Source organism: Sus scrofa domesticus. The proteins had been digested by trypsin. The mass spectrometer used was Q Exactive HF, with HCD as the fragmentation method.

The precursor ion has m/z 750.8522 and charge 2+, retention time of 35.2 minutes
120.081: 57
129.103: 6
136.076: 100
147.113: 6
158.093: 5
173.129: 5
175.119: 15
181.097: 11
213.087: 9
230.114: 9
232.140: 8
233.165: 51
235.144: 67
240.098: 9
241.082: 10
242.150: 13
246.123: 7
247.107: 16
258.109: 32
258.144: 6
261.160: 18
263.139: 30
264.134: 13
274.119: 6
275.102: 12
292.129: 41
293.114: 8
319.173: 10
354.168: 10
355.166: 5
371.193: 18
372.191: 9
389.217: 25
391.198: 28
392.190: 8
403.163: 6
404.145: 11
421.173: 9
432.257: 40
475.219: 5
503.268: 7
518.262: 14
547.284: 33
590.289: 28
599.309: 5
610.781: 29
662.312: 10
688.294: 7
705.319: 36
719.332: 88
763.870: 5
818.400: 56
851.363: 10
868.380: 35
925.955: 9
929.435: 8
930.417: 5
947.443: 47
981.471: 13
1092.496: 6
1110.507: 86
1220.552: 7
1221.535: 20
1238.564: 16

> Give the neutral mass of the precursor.
(m/z − 1.00728) × 2 = 1499.690 Da.

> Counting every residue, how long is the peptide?
13 residues.

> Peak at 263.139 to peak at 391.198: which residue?
Spacing 128.059 -> glutamine (Q), residue mass 128.059.

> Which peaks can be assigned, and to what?
ion	m/z
imm. Y	136.076
y1-NH3	158.093
y1	175.119
y2	232.140
a2	235.144
LSG internal	258.144
b2	263.139
YQ-CO internal	264.134
YE-H2O internal	275.102
YQ internal	292.129
YE internal	293.114
y3	319.173
b3	391.198
QYE-H2O internal	403.163
QYE internal	421.173
y4	432.257
y5	547.284
y11-H2O++	610.781
y6	662.312
y7	719.332
y8	818.400
y9-H2O	929.435
y9-NH3	930.417
y9	947.443
y10-H2O	1092.496
y10	1110.507
y11-H2O	1220.552
y11-NH3	1221.535
y11	1238.564

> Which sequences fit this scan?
{"VYQYEVGDDLSGR": 0.99}